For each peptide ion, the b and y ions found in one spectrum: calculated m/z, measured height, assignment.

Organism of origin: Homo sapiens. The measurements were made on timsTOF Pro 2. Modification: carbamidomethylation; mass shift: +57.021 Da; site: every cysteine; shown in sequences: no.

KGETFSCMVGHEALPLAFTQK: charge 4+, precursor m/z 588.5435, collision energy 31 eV
- mass:275.171; ab:22; ion:y2
- mass:297.666; ab:35; ion:y5(2+)
- mass:315.166; ab:36; ion:b3
- mass:376.219; ab:19; ion:y3
- mass:402.734; ab:36; ion:y7(2+)
- mass:523.287; ab:41; ion:y4
- mass:563.282; ab:26; ion:b5
- mass:594.325; ab:100; ion:y5
- mass:617.771; ab:28; ion:b11(2+)
- mass:650.314; ab:13; ion:b6
- mass:656.356; ab:24; ion:y12(2+)
- mass:682.292; ab:55; ion:b12(2+)
- mass:705.891; ab:29; ion:y13(2+)
- mass:707.409; ab:29; ion:y6
- mass:717.811; ab:58; ion:b13(2+)
- mass:771.411; ab:37; ion:y14(2+)
- mass:774.353; ab:62; ion:b14(2+)
- mass:804.461; ab:28; ion:y7
- mass:810.345; ab:29; ion:b7
- mass:879.421; ab:19; ion:b16(2+)
- mass:941.386; ab:25; ion:b8
- mass:1040.454; ab:12; ion:b9
- mass:1097.475; ab:10; ion:b10
- mass:1234.534; ab:17; ion:b11

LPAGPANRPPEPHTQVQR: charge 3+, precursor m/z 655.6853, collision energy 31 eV
- mass:282.181; ab:64; ion:b3
- mass:339.203; ab:48; ion:b4
- mass:389.222; ab:54; ion:b8(2+)
- mass:402.246; ab:37; ion:y3
- mass:433.236; ab:81; ion:y7(2+)
- mass:436.255; ab:8; ion:b5
- mass:530.305; ab:35; ion:y4
- mass:594.810; ab:45; ion:y10(2+)
- mass:631.352; ab:43; ion:y5
- mass:729.882; ab:36; ion:y12(2+)
- mass:765.400; ab:42; ion:y13(2+)
- mass:768.411; ab:50; ion:y6
- mass:813.927; ab:47; ion:y14(2+)
- mass:842.437; ab:83; ion:y15(2+)
- mass:865.464; ab:23; ion:y7
- mass:877.956; ab:100; ion:y16(2+)
- mass:926.482; ab:46; ion:y17(2+)
- mass:1100.585; ab:31; ion:b11

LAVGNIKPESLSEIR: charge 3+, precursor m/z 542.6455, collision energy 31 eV
- mass:288.203; ab:48; ion:y2
- mass:417.246; ab:35; ion:y3
- mass:455.261; ab:32; ion:b5
- mass:465.748; ab:64; ion:y8(2+)
- mass:504.278; ab:52; ion:y4
- mass:505.287; ab:41; ion:b10(2+)
- mass:529.796; ab:53; ion:y9(2+)
- mass:617.362; ab:33; ion:y5
- mass:643.359; ab:59; ion:y11(2+)
- mass:671.870; ab:54; ion:y12(2+)
- mass:704.394; ab:38; ion:y6
- mass:721.404; ab:51; ion:y13(2+)
- mass:756.923; ab:100; ion:y14(2+)
- mass:833.436; ab:30; ion:y7
- mass:930.489; ab:44; ion:y8
- mass:1058.584; ab:56; ion:y9

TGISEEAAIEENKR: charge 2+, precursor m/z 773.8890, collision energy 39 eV
- mass:272.160; ab:39; ion:b3
- mass:359.193; ab:50; ion:b4
- mass:417.257; ab:29; ion:y3
- mass:488.235; ab:29; ion:b5
- mass:546.299; ab:56; ion:y4
- mass:617.278; ab:100; ion:b6
- mass:675.342; ab:57; ion:y5
- mass:688.315; ab:28; ion:b7
- mass:759.352; ab:34; ion:b8
- mass:788.426; ab:43; ion:y6
- mass:859.463; ab:31; ion:y7
- mass:872.436; ab:22; ion:b9
- mass:930.500; ab:43; ion:y8
- mass:1059.543; ab:30; ion:y9
- mass:1188.585; ab:4; ion:y10
- mass:1275.618; ab:3; ion:y11

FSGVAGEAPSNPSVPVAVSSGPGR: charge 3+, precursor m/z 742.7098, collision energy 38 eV
- mass:292.129; ab:28; ion:b3
- mass:386.215; ab:42; ion:y4
- mass:391.198; ab:57; ion:b4
- mass:462.235; ab:27; ion:b5
- mass:463.756; ab:54; ion:y10(2+)
- mass:473.247; ab:27; ion:y5
- mass:513.291; ab:37; ion:y11(2+)
- mass:519.256; ab:32; ion:b6
- mass:560.279; ab:99; ion:y6
- mass:648.299; ab:24; ion:b7
- mass:659.347; ab:43; ion:y7
- mass:662.354; ab:34; ion:y14(2+)
- mass:719.336; ab:41; ion:b8
- mass:730.384; ab:49; ion:y8
- mass:754.397; ab:50; ion:y16(2+)
- mass:829.453; ab:30; ion:y9
- mass:926.505; ab:100; ion:y10
- mass:1017.464; ab:25; ion:b11
- mass:1025.574; ab:15; ion:y11
- mass:1201.548; ab:17; ion:b13

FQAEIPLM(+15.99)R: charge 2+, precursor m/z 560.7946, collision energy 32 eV
- mass:276.134; ab:66; ion:b2
- mass:347.171; ab:74; ion:b3
- mass:476.214; ab:37; ion:b4
- mass:532.291; ab:100; ion:y4
- mass:645.375; ab:38; ion:y5
- mass:774.418; ab:52; ion:y6
- mass:799.435; ab:43; ion:b7
- mass:845.455; ab:67; ion:y7

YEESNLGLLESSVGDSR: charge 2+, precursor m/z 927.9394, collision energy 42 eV
- mass:262.151; ab:82; ion:y2
- mass:293.113; ab:79; ion:b2
- mass:422.156; ab:79; ion:b3
- mass:434.199; ab:100; ion:y4
- mass:509.188; ab:83; ion:b4
- mass:533.268; ab:84; ion:y5
- mass:620.300; ab:48; ion:y6
- mass:623.231; ab:42; ion:b5
- mass:707.332; ab:82; ion:y7
- mass:736.315; ab:79; ion:b6
- mass:793.336; ab:56; ion:b7
- mass:836.374; ab:52; ion:y8
- mass:906.420; ab:74; ion:b8
- mass:949.458; ab:47; ion:y9
- mass:1019.504; ab:51; ion:b9
- mass:1062.543; ab:64; ion:y10
- mass:1119.564; ab:58; ion:y11
- mass:1148.547; ab:72; ion:b10
- mass:1232.648; ab:52; ion:y12
- mass:1346.691; ab:51; ion:y13
- mass:1433.723; ab:66; ion:y14

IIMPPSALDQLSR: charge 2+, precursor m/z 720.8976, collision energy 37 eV
- mass:227.175; ab:100; ion:b2
- mass:375.235; ab:68; ion:y3
- mass:503.294; ab:56; ion:y4
- mass:552.321; ab:74; ion:b5
- mass:618.321; ab:13; ion:y5
- mass:731.405; ab:48; ion:y6
- mass:802.442; ab:56; ion:y7
- mass:889.474; ab:31; ion:y8
- mass:986.527; ab:15; ion:y9
- mass:1083.579; ab:30; ion:y10
- mass:1214.620; ab:59; ion:y11

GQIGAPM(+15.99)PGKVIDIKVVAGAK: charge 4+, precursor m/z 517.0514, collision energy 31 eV
- mass:299.171; ab:64; ion:b3
- mass:346.208; ab:77; ion:y4
- mass:445.277; ab:76; ion:y5
- mass:544.345; ab:72; ion:y6
- mass:620.903; ab:71; ion:y12(2+)
- mass:649.414; ab:76; ion:y13(2+)
- mass:671.318; ab:39; ion:b7
- mass:672.440; ab:100; ion:y7
- mass:697.940; ab:54; ion:y14(2+)
- mass:785.524; ab:52; ion:y8
- mass:819.984; ab:49; ion:y16(2+)
- mass:900.551; ab:100; ion:y9

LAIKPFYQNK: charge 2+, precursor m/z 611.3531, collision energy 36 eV
- mass:261.156; ab:75; ion:y2
- mass:298.213; ab:47; ion:b3
- mass:389.214; ab:21; ion:y3
- mass:426.307; ab:48; ion:b4
- mass:552.278; ab:92; ion:y4
- mass:670.429; ab:42; ion:b6
- mass:699.346; ab:64; ion:y5
- mass:796.399; ab:100; ion:y6
- mass:833.492; ab:69; ion:b7
- mass:924.494; ab:67; ion:y7
- mass:961.551; ab:44; ion:b8
- mass:1037.578; ab:40; ion:y8
- mass:1108.615; ab:23; ion:y9

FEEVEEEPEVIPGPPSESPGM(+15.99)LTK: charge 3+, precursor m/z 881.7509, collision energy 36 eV
- mass:406.161; ab:31; ion:b3
- mass:580.287; ab:45; ion:y11(2+)
- mass:608.798; ab:57; ion:y12(2+)
- mass:634.272; ab:29; ion:b5
- mass:657.324; ab:100; ion:y13(2+)
- mass:662.354; ab:27; ion:y6
- mass:713.866; ab:50; ion:y14(2+)
- mass:749.386; ab:40; ion:y7
- mass:763.314; ab:19; ion:b6
- mass:876.448; ab:16; ion:y17(2+)
- mass:892.357; ab:20; ion:b7
- mass:965.461; ab:15; ion:y9
- mass:1005.490; ab:31; ion:y19(2+)
- mass:1062.514; ab:24; ion:y10
- mass:1159.566; ab:17; ion:y11
- mass:1217.521; ab:33; ion:b10
- mass:1313.641; ab:28; ion:y13
- mass:1330.605; ab:19; ion:b11

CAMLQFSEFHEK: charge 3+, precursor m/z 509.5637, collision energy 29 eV
- mass:232.075; ab:55; ion:b2
- mass:363.116; ab:46; ion:b3
- mass:413.214; ab:47; ion:y3
- mass:476.200; ab:42; ion:b4
- mass:560.283; ab:50; ion:y4
- mass:604.258; ab:100; ion:b5
- mass:689.325; ab:21; ion:y5
- mass:751.327; ab:61; ion:b6
- mass:776.357; ab:71; ion:y6
- mass:923.426; ab:41; ion:y7
- mass:1051.484; ab:53; ion:y8
- mass:1164.568; ab:38; ion:y9

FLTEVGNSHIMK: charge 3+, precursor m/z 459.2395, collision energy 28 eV
- mass:278.153; ab:55; ion:y2
- mass:308.168; ab:100; ion:y5(2+)
- mass:362.207; ab:60; ion:b3
- mass:391.237; ab:82; ion:y3
- mass:443.234; ab:71; ion:y8(2+)
- mass:528.296; ab:66; ion:y4
- mass:549.783; ab:9; ion:b10(2+)
- mass:558.279; ab:90; ion:y10(2+)
- mass:590.318; ab:35; ion:b5
- mass:614.821; ab:66; ion:y11(2+)
- mass:615.303; ab:69; ion:b11(2+)
- mass:615.328; ab:65; ion:y5
- mass:647.340; ab:58; ion:b6
- mass:729.371; ab:88; ion:y6
- mass:786.393; ab:64; ion:y7
- mass:885.461; ab:80; ion:y8
- mass:1014.504; ab:41; ion:y9